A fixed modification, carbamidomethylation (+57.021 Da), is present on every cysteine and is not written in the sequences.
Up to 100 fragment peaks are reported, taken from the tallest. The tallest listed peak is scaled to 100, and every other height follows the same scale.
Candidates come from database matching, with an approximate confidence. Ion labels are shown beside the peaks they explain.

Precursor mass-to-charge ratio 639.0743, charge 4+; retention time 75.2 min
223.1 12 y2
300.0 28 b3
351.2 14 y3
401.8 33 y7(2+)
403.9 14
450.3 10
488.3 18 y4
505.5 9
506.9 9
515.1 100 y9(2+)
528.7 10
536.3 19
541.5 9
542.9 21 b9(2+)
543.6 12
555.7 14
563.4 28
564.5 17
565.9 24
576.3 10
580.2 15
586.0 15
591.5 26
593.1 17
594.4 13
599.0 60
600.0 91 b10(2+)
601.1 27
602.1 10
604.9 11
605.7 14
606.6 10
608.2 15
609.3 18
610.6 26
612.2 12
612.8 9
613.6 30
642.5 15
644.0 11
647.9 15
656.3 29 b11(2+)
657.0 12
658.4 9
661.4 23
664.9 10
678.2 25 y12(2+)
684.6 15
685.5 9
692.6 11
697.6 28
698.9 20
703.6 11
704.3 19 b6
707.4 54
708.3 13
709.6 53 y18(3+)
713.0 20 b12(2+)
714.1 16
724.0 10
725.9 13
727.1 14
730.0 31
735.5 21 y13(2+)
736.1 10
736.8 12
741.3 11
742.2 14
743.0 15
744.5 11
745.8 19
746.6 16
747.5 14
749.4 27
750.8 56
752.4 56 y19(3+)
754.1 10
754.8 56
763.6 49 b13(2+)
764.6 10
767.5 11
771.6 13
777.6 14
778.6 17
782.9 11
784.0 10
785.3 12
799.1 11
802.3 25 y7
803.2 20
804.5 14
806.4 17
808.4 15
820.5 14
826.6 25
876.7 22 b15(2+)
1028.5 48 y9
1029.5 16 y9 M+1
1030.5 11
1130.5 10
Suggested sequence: DAIKYLNEHNILTPEGEQHKFG
Confidence in the match: 99%
Bond coverage: 12 of 21 | Source protein: Probable asparagine--tRNA ligase, cytoplasmic (nrs1, O94567) | Neutral mass: 2552.268 Da

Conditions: The sample was prepared from Schizosaccharomyces pombe OY26. Peptides were produced with Asp-N as the protease. Acquisition details: instrument LTQ Orbitrap Elite, fragmentation CID. The fragment scans are low resolution (about ±0.5 m/z).